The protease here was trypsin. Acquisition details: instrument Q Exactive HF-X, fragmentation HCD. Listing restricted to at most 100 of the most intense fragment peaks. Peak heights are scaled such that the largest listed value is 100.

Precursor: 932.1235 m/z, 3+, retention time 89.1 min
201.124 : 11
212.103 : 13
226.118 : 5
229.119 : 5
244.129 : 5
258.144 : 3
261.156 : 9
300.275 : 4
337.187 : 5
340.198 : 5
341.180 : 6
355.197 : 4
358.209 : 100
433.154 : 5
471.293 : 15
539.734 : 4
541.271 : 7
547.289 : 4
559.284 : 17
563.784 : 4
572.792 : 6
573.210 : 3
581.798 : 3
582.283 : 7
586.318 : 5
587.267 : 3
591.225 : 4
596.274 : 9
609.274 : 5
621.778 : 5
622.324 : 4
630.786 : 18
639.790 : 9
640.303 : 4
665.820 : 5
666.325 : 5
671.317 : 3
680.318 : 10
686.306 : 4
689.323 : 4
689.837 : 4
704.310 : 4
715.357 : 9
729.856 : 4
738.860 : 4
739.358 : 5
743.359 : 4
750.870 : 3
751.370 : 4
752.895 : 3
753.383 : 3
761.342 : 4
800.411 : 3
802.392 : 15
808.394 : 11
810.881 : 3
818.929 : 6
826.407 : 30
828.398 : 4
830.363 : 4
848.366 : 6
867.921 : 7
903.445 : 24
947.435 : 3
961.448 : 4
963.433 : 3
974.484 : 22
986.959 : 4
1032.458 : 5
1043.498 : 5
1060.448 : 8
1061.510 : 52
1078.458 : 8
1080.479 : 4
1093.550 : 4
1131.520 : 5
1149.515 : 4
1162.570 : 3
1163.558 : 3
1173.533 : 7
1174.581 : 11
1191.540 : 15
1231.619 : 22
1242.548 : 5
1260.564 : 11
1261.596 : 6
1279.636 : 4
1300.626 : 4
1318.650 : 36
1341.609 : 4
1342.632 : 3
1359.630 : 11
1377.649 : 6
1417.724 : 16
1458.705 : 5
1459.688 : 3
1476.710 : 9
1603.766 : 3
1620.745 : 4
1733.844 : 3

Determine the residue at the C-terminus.
K = lysine.

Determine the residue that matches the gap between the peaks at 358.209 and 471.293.
The gap comes to 113.084. The residue that fits is leucine or isoleucine (L/I), residue mass 113.084.

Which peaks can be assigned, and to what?
201.124 [a2]; 212.103 [internal PN]; 229.119 [b2]; 244.129 [y2-17]; 258.144 [internal GLS]; 261.156 [y2]; 340.198 [y3-18]; 341.180 [y3-17]; 355.197 [internal PGLS]; 358.209 [y3]; 433.154 [internal TSED]; 471.293 [y4]; 539.734 [b10^2]; 541.271 [b5-18]; 547.289 [b11-98^2]; 559.284 [b5]; 586.318 [y5]; 587.267 [b11-18^2]; 596.274 [b11^2]; 630.786 [b12-18^2]; 639.790 [b12^2]; 680.318 [b13-18^2]; 689.323 [b13^2]; 715.357 [y6]; 729.856 [b14-18^2]; 738.860 [b14^2]; 739.358 [b14^2 M+1]; 743.359 [b7]; 802.392 [y7]; 810.881 [b16^2]; 826.407 [b8-98]; 903.445 [y8]; 974.484 [y9]; 1043.498 [y10-18]; 1060.448 [b10-18]; 1061.510 [y10]; 1078.458 [b10]; 1093.550 [b11-98]; 1173.533 [b11-18]; 1174.581 [y11]; 1191.540 [b11]; 1231.619 [y12]; 1260.564 [b12-18]; 1300.626 [y13-18]; 1318.650 [y13]; 1359.630 [b13-18]; 1377.649 [b13]; 1417.724 [y14]; 1458.705 [b14-18]; 1459.688 [b14-17]; 1476.710 [b14]; 1620.745 [b16]; 1733.844 [b17]

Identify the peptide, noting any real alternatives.
EVSSRPST[+79.9663]PGLSVVSGISATSEDIPNK
ID confidence: very likely
Alternative assignments: EVSSRPS[+79.9663]TPGLSVVSGISATSEDIPNK, long shot
Too few site-determining ions to place the modification firmly.

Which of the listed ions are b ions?
b2, b5, b7, b10, b11, b12, b13, b14, b16 and b17.

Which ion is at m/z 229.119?
Ion: b2. m/z: 229.119. Corresponds to the first 2 residues (EV), charge 1+.

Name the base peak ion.
m/z 358.209 is due to y3, that is, the last 3 residues (PNK), charge 1+.

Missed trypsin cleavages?
Zero missed sites.